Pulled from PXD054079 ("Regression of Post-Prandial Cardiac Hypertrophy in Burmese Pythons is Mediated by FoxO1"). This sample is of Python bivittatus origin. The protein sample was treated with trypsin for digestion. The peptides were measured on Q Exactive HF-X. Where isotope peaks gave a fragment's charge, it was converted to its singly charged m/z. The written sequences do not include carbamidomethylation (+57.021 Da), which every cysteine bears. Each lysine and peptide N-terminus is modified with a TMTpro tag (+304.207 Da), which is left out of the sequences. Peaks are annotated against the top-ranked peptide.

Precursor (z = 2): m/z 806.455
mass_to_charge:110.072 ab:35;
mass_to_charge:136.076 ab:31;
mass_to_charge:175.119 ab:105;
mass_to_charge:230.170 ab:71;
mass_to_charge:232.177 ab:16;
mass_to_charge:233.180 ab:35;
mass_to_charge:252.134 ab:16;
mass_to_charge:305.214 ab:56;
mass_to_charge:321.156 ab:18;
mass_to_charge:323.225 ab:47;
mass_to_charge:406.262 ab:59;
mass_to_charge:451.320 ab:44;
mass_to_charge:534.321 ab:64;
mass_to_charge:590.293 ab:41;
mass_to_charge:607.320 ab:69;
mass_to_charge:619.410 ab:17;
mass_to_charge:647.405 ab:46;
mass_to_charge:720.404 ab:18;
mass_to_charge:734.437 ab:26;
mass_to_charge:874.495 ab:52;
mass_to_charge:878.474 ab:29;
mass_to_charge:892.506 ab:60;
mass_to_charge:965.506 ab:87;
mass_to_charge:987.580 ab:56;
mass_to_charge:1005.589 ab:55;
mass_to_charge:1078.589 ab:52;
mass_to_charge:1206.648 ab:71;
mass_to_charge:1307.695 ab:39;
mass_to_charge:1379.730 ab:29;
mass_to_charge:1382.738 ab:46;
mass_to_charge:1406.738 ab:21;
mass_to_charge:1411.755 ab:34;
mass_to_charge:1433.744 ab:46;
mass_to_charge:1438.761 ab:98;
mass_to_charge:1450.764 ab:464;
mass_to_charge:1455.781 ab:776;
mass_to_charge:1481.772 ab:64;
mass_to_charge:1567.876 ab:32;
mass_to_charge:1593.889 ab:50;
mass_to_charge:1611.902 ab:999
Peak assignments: [(136.076, "Y immonium"), (175.119, "y1"), (305.214, "tag ion"), (321.156, "y2-NH3"), (406.262, "b1"), (534.321, "b2"), (590.293, "y5-NH3"), (607.320, "y5"), (619.410, "a3"), (647.405, "b3"), (720.404, "y6"), (734.437, "b4"), (874.495, "b6-H2O"), (878.474, "y8"), (892.506, "b6"), (965.506, "y9"), (987.580, "b7-H2O"), (1005.589, "b7"), (1078.589, "y10"), (1206.648, "y11"), (1611.902, "parent")]
Sequences that fit:
1. TQLSASLPTAYR (firm)
Mods: only the fixed ones; Calculated monoisotopic mass: 1610.8953 Da; Intensity explained: 51%; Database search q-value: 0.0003; Protein: RNA-binding protein 14 (LOC103056478, A0A9F2QZ45); Taxon: Python bivittatus